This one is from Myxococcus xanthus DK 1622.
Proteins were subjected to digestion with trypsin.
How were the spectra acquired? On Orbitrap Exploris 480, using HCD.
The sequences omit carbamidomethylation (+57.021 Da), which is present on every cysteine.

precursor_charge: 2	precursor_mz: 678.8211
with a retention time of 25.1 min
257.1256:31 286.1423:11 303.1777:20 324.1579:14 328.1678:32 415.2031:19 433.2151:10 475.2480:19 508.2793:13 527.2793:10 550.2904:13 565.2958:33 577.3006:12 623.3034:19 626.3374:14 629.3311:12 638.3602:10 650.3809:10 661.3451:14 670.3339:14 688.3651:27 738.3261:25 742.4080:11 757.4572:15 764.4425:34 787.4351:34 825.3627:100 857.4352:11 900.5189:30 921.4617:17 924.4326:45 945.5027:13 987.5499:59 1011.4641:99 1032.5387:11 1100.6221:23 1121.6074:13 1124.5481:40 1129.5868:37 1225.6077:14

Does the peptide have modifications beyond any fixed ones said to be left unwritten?
Yes, it has deamidation on N7.

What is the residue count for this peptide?
The peptide is 12 residues long.

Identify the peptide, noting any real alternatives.
MTISVSN[Deamidated]DDFVK - 0.99

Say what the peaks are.
508.28 [y4], 623.30 [y5], 738.33 [y6], 825.36 [y7], 924.43 [y8], 1011.46 [y9], 1124.55 [y10], 433.22 [b4], 328.17 [b3-18], 415.20 [b4-18]

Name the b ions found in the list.
b4.

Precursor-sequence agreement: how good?
The error is -0.2 ppm, given a calculated m/z of 678.8212.

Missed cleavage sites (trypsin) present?
Zero missed sites.